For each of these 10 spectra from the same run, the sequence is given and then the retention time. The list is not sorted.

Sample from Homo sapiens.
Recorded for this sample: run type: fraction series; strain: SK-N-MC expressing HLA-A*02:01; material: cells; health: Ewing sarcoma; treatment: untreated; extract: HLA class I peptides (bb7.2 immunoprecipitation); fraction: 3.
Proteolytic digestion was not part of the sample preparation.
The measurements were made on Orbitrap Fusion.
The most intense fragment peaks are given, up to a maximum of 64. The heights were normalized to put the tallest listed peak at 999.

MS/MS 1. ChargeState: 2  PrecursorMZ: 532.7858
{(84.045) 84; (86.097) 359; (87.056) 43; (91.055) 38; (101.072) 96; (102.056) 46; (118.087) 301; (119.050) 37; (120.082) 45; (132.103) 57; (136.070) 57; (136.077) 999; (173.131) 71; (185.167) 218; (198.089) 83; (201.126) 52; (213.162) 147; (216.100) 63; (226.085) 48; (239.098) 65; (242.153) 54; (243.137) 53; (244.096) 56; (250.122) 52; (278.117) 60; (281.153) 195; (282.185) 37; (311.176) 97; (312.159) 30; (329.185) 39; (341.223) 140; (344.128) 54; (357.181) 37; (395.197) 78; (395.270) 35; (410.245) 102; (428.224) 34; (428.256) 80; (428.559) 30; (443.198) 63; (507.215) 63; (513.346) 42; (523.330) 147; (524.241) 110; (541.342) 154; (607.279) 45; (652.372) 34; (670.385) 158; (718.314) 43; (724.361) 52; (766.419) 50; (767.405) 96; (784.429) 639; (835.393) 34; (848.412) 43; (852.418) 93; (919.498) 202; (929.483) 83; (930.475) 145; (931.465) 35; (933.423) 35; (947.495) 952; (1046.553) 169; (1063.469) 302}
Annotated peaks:
118.087 y1+ +V
281.153 y2+ +Y
395.197 y3+ +N
524.241 y4+ +E
724.361 y6+ +SI
852.418 y7+ +Q
213.162 b2+ +VL
341.223 b3+ +Q
428.256 b4+ +S
541.342 b5+ +I
670.385 b6+ +E
784.429 b7+ +N
947.495 b8+ +Y
507.215 y4-NH3+
835.393 y7-NH3+
410.245 b4-H2O+
523.330 b5-H2O+
652.372 b6-H2O+
766.419 b7-H2O+
767.405 b7-NH3+
929.483 b8-H2O+
930.475 b8-NH3+
185.167 a2+
513.346 a5+
919.498 a8+
173.131 int. SI-CO
198.089 int. QS-H2O
201.126 int. SI
216.100 int. QS
226.085 int. EN-H2O
242.153 int. LQ
243.137 int. IE
244.096 int. EN
250.122 int. NY-CO
278.117 int. NY
311.176 int. LQS-H2O
329.185 int. LQS
357.181 int. IEN
84.045 Imm-E-H2O
86.097 Imm-L/I
87.056 Imm-N
101.072 Imm-Q
102.056 Imm-E
136.077 Imm-Y
First choice: VLQSIENYV
P(correct): 0.99
Elution time: 79.0 minutes

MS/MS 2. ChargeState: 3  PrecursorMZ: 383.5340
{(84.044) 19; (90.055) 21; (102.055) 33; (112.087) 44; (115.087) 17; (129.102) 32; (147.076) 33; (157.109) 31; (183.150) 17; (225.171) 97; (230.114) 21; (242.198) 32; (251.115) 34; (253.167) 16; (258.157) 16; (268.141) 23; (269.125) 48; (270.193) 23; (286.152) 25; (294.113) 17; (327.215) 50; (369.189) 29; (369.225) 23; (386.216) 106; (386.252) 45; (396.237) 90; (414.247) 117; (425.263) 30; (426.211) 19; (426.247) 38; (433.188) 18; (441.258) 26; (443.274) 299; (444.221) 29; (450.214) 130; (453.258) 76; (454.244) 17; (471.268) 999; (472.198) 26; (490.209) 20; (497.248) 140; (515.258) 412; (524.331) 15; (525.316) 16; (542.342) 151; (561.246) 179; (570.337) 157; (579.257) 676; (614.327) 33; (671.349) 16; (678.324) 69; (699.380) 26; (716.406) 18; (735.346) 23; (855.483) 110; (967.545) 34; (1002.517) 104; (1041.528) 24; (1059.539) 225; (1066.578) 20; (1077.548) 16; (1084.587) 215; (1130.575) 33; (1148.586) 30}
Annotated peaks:
90.055 y1+ +A
147.076 y2+ +G
294.113 y3+ +M(ox)
450.214 y4+ +R
579.257 y5+ +E
678.324 y6+ +V
735.346 y7+ +G
270.193 b2+ +RI
327.215 b3+ +G
414.247 b4+ +S
471.268 b5+ +G
570.337 b6+ +V
699.380 b7+ +E
855.483 b8+ +R
1002.517 b9+ +M(ox)
1059.539 b10+ +G
230.114 y3-CH4SO+
386.216 y4-CH4SO+
433.188 y4-NH3+
515.258 y5-CH4SO+
561.246 y5-H2O+
614.327 y6-CH4SO+
671.349 y7-CH4SO+
253.167 b2-NH3+
396.237 b4-H2O+
453.258 b5-H2O+
454.244 b5-NH3+
1041.528 b10-H2O+
242.198 a2+
386.252 a4+
443.274 a5+
542.342 a6+
1148.586 prec+
258.157 int. ER-CO
268.141 int. ER-H2O
286.152 int. ER
490.209 int. ERM(ox)G
84.044 Imm-E-H2O
102.055 Imm-E
112.087 Imm-R-NH3
First choice: RIGSGVERM(ox)GA
P(correct): 0.99
Elution time: 22.5 minutes

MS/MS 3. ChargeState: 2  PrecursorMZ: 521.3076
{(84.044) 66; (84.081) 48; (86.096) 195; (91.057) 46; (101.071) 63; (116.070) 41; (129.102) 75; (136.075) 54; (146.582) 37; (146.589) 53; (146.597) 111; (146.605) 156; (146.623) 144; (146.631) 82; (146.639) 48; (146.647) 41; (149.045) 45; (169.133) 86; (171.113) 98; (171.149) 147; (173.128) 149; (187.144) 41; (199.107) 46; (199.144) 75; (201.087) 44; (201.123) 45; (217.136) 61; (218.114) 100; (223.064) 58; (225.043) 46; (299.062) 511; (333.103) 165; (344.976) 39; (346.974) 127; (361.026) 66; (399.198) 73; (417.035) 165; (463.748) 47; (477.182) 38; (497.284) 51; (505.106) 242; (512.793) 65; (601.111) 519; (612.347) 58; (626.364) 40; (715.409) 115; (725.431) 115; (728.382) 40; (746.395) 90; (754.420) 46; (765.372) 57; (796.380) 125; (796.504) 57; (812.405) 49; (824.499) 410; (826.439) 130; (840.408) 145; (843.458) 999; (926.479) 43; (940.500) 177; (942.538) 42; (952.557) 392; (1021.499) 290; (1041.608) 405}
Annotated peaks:
218.114 y2+ +QA
715.409 y6+
942.538 y8+ +VQ
199.144 b2+ +VV
612.347 b5+ +QER
725.431 b6+ +L
824.499 b7+ +V
952.557 b8+ +Q
201.087 y2-NH3+
826.439 y7-NH3+
171.149 a2+
796.504 a7+
512.793 prec-NH3++
1041.608 prec+
84.044 Imm-E-H2O
86.096 Imm-L/I
101.071 Imm-Q
First choice: VVQERLVQA
P(correct): 0.99
Elution time: 37.9 minutes

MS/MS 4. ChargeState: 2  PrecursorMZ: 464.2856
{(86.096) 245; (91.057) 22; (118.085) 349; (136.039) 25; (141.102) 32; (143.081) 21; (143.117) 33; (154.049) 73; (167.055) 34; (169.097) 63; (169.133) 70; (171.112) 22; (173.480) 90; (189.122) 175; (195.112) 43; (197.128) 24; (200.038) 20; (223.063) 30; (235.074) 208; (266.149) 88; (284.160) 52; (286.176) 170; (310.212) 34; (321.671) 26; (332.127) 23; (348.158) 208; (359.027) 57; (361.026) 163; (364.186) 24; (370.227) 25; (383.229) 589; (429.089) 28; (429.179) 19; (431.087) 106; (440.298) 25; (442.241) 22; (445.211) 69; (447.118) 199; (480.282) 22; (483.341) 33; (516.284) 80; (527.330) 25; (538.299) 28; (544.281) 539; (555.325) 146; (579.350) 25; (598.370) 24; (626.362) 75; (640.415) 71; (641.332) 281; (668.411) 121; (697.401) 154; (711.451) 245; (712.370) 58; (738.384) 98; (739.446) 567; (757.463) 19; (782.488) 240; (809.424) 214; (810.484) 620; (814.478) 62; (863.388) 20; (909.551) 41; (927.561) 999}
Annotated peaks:
118.085 y1+ +V
189.122 y2+ +A
757.463 y7+
814.478 y8+ +G
171.112 b2+ +LG
440.298 b4+ +IR
555.325 b5+ +D
668.411 b6+ +L
739.446 b7+ +A
370.227 b7++
810.484 b8+ +A
626.362 y6-H2O+
538.299 b5-NH3+
143.117 a2+
527.330 a5+
640.415 a6+
711.451 a7+
782.488 a8+
927.561 prec+
442.241 int. GIRD
86.096 Imm-L/I
First choice: LGIRDLAAV
P(correct): 0.99
Likely interfering peptide: SM(ox)LPVPPAV, charge 2, m/z 463.75; its peaks: b2+ 235.074, y3+ 286.176, b3+ 348.158, y4+ 383.229, b4+ 445.211, b5+ 544.281, y6+ 579.350, b6+ 641.332, b7+ 738.384, b8+ 809.424
Elution time: 72.4 minutes

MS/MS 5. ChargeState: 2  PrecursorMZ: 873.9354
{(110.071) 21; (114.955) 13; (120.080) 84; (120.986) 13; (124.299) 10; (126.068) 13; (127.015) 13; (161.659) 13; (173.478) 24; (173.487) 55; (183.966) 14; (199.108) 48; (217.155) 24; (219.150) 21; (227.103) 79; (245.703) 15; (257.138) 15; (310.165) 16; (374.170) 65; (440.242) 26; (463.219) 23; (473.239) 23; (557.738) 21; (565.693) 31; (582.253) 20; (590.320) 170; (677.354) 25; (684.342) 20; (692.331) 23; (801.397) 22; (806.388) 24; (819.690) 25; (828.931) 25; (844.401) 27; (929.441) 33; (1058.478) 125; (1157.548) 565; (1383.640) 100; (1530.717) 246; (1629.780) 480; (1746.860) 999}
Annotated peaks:
217.155 y2+ +VV
590.320 y5+ +PEF
463.219 b4+
677.354 b6+ +LT
929.441 b8+ +HD
1058.478 b9+ +E
1157.548 b10+ +V
1383.640 b12+ +PE
692.331 b12++
1530.717 b13+ +F
1629.780 b14+ +V
806.388 b14-H2O++
1746.860 prec+
199.108 int. PE-CO
227.103 int. PE
374.170 int. PEF
473.239 int. VPEF
110.071 Imm-H
120.080 Imm-F
First choice: FSLDLTHDEVPEFVV
P(correct): 0.99
Elution time: 105.6 minutes

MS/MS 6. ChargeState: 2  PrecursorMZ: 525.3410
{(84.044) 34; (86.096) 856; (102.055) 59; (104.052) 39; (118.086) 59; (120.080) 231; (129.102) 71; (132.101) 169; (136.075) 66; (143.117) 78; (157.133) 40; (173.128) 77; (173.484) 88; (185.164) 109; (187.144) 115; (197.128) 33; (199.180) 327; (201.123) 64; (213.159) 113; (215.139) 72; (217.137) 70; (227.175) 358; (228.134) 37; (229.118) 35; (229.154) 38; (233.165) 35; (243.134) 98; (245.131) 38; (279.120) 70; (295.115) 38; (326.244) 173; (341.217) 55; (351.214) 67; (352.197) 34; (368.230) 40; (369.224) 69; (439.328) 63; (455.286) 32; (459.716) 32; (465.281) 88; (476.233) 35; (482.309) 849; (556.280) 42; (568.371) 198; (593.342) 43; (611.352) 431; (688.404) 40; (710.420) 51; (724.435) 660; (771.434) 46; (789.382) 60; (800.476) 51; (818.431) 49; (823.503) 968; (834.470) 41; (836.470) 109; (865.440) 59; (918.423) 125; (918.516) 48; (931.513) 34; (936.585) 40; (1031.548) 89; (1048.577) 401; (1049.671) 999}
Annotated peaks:
132.101 y1+ +L
482.309 y4+ +PPR
611.352 y5+ +E
724.435 y6+ +L
823.503 y7+ +V
936.585 y8+ +L
227.175 b2+ +LL
326.244 b3+ +V
439.328 b4+ +L
568.371 b5+ +E
368.230 y3-NH3+
465.281 y4-NH3+
593.342 y5-H2O+
199.180 a2+
1049.671 prec+
185.164 int. LV-CO
213.159 int. LV
215.139 int. LE-CO
243.134 int. LE
351.214 int. PPR
455.286 int. LVLE
84.044 Imm-E-H2O
86.096 Imm-L/I
102.055 Imm-E
First choice: LLVLEPPRL
P(correct): 0.99
Elution time: 82.6 minutes

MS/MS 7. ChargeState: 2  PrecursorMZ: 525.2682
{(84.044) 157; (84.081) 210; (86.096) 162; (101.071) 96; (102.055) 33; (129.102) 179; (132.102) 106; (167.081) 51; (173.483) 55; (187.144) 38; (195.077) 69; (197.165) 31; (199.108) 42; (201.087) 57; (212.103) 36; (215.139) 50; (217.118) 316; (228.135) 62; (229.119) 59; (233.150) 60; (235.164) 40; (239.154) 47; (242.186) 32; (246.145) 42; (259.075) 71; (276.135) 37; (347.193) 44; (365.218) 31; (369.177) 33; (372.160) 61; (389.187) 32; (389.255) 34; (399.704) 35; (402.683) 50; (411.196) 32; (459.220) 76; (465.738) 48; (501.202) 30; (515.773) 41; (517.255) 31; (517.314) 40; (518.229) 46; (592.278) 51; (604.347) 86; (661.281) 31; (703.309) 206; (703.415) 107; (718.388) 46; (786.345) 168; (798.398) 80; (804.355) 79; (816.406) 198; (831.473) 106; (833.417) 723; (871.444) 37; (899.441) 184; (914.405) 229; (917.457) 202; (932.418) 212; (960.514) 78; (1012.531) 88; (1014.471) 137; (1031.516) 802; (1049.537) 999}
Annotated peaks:
217.118 y2+ +PT
661.281 y6+
242.186 b2+ +KL
389.255 b3+ +F
517.314 b4+ +Q
604.347 b5+ +S
718.388 b6+ +N
833.417 b7+ +D
465.738 b8++ +P
102.055 y1-H2O+
199.108 y2-H2O+
84.044 Imm-Q-NH3
84.081 Imm-K-NH3
86.096 Imm-L/I
101.071 Imm-Q
First choice: KLFQSNDPT
P(correct): 0.99
Likely interfering peptide: QM(ox)LEGQTQV, charge 2, m/z 525.25; its peaks: y2+ 246.145, y3+ 347.193, b3+ 389.187, b4+ 518.229, b6+ 703.309, b7+ 804.355, b8+ 932.418
Elution time: 36.9 minutes

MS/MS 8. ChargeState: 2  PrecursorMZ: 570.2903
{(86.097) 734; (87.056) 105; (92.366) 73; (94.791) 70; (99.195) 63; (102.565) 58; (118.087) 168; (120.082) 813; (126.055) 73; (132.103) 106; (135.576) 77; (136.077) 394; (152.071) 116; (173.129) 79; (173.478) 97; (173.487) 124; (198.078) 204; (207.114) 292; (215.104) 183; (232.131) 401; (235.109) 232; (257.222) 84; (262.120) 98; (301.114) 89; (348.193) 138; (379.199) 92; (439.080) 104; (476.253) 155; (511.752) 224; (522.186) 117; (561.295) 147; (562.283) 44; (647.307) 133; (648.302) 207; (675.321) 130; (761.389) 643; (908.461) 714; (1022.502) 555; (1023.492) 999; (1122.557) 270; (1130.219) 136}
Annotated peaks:
118.087 y1+ +V
232.131 y2+ +N
379.199 y3+ +F
235.109 b2+ +YA
348.193 b3+ +L
476.253 b5+ +GA
648.302 b7+ +GD
761.389 b8+ +L
908.461 b9+ +F
1022.502 b10+ +N
215.104 y2-NH3+
647.307 y6-NH3+
207.114 a2+
262.120 int. FN
301.114 int. GAGD
86.097 Imm-L/I
87.056 Imm-N
120.082 Imm-F
136.077 Imm-Y
First choice: YALGAGDLFNV
P(correct): 0.99
Elution time: 100.8 minutes

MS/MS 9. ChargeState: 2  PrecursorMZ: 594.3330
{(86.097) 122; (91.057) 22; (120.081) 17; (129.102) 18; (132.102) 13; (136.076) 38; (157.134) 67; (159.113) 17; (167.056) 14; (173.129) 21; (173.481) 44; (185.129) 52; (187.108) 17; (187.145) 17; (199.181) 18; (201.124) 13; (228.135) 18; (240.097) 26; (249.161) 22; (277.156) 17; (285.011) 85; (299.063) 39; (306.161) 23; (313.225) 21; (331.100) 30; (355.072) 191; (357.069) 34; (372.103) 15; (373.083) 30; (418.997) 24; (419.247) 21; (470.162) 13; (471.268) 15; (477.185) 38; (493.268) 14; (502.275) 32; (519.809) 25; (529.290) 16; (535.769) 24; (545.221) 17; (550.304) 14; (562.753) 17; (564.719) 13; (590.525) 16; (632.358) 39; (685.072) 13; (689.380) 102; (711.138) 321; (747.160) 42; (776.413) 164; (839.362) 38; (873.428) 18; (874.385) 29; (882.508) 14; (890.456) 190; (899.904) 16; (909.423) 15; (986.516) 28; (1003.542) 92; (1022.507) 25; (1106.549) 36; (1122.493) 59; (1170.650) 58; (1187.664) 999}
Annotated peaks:
306.161 y2+ +RM
419.247 y3+ +I
632.358 y6+ +GGV
689.380 y7+ +G
776.413 y8+ +S
890.456 y9+ +N
1003.542 y10+ +L
502.275 y10++
185.129 b2+ +AL
882.508 b10+
519.809 b11++ +R
873.428 y9-NH3+
986.516 y10-NH3+
493.268 y10-H2O++
550.304 y11-NH3++
157.134 a2+
1187.664 prec+
86.097 Imm-L/I
First choice: ALLNSGGGVIRM
P(correct): 0.99
Elution time: 67.2 minutes

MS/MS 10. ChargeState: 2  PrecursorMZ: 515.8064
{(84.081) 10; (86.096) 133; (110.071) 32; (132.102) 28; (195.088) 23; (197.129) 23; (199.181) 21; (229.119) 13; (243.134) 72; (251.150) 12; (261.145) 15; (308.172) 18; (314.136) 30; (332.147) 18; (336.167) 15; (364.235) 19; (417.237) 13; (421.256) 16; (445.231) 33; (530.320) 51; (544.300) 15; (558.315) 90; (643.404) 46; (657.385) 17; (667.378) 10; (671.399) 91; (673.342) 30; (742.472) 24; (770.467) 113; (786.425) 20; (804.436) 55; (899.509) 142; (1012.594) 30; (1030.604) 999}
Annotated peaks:
132.102 y1+ +L
261.145 y2+ +E
667.378 y6+
804.436 y7+ +H
364.235 b3+ +LLH
421.256 b4+ +G
558.315 b5+ +H
671.399 b6+ +I
770.467 b7+ +V
899.509 b8+ +E
243.134 y2-H2O+
786.425 y7-H2O+
199.181 a2+
530.320 a5+
643.404 a6+
742.472 a7+
1030.604 prec+
308.172 int. LHG
332.147 int. HGH
445.231 int. LHGH
86.096 Imm-L/I
110.071 Imm-H
First choice: LLHGHIVEL
P(correct): 0.99
Elution time: 56.8 minutes